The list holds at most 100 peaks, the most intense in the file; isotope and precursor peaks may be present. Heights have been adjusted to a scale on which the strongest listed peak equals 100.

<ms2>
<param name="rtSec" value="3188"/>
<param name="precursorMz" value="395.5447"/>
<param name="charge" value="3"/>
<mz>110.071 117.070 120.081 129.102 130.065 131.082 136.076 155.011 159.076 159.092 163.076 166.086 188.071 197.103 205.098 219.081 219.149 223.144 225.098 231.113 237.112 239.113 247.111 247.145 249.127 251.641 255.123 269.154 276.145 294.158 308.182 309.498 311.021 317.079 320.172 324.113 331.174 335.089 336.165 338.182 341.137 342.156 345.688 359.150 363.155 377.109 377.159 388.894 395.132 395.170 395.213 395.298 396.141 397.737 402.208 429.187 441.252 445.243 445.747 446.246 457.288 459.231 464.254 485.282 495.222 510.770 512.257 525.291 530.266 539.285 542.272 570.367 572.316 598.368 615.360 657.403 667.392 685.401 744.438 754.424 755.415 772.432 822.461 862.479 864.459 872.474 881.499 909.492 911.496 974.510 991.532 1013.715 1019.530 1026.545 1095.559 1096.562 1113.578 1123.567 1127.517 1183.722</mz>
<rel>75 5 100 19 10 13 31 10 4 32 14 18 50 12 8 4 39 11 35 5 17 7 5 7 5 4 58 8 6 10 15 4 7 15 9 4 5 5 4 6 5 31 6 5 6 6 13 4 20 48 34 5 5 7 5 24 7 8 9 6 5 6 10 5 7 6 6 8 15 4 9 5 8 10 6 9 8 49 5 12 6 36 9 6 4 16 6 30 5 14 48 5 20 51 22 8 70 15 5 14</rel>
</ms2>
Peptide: ASSRQIISHW 0.99
PTMs: none
Chemical formula: C52H81N17O15
Monoisotopic mass: 1183.6098 Da
Precursor mass error: +2.1 ppm
Share of listed intensity explained: 26%
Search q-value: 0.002
Stretches of unproven order: S3-R4
Assignments:
* 110.071 = imm H
* 1113.578 = y9
* 1026.545 = y8
* 159.092 = imm W
* 342.156 = y2
* 429.187 = y3
* 1095.559 = y9-H2O
* 530.266 = b5
* 131.082 = a2
* 320.172 = int(ISH-H2O)
* 542.272 = y4
* 205.098 = y1
* 1096.562 = y9-H2O iso1
* 459.231 = int(SSRQ)
* 512.257 = b5-H2O
* 338.182 = int(ISH)
* 402.208 = b4
* 485.282 = int(SRQI)
* 331.174 = int(SSR)
* 159.076 = b2

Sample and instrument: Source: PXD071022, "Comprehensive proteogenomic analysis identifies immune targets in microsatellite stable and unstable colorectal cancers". Sample species: Homo sapiens. There was no protease digestion in this experiment. Measured on Orbitrap Ascend.